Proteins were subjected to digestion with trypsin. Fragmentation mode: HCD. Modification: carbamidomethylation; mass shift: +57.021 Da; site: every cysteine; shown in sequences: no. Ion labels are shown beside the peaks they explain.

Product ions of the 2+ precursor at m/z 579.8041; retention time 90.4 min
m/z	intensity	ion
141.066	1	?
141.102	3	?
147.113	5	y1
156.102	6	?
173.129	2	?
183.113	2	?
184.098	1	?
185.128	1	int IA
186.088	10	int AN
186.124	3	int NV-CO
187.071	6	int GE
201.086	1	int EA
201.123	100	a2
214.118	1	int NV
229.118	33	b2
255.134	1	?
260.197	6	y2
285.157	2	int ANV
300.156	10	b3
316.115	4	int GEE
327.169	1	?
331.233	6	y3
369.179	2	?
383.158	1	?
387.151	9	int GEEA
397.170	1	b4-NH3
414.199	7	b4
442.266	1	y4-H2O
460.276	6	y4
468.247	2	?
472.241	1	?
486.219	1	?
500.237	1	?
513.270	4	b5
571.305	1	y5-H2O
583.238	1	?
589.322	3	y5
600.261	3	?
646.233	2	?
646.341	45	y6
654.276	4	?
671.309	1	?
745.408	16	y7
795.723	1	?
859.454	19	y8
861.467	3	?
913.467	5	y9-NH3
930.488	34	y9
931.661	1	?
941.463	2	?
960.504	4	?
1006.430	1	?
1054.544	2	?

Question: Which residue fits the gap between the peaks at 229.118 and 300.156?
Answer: The residue matching the gap of 71.038 is alanine (A), residue mass 71.037.

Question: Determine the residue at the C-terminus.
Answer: K, that is, lysine.

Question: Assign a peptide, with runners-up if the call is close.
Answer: DIANVGEEALK
Estimated probability: 99%

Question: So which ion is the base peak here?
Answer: The m/z 201.123 peak is a2, meaning the first 2 residues (DI), charge 1+, minus CO.